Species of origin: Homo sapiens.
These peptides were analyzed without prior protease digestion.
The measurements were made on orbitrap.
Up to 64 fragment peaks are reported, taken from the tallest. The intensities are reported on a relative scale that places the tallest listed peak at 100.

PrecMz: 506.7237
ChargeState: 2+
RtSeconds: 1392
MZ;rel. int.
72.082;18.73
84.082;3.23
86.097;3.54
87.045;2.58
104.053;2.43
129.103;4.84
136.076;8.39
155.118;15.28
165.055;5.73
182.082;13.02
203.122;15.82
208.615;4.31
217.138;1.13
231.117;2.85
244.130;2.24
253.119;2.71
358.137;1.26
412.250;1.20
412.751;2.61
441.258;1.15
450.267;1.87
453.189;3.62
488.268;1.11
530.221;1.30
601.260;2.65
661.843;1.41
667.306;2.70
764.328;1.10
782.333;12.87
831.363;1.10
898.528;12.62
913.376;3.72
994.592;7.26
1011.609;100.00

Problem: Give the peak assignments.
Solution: 182.08 = y1+ +Y, 253.12 = y2+ +A, 667.31 = y6+, 782.33 = y7+ +D, 913.38 = y8+ +M, 231.12 = b2+ +VM, 831.36 = b8+, 764.33 = y7-H2O+, 203.12 = a2+, 358.14 = internal NGDA, 72.08 = immonium V, 84.08 = immonium K-NH3, 104.05 = immonium M, 136.08 = immonium Y

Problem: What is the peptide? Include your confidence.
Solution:
1. VMDKNGDAY (99%)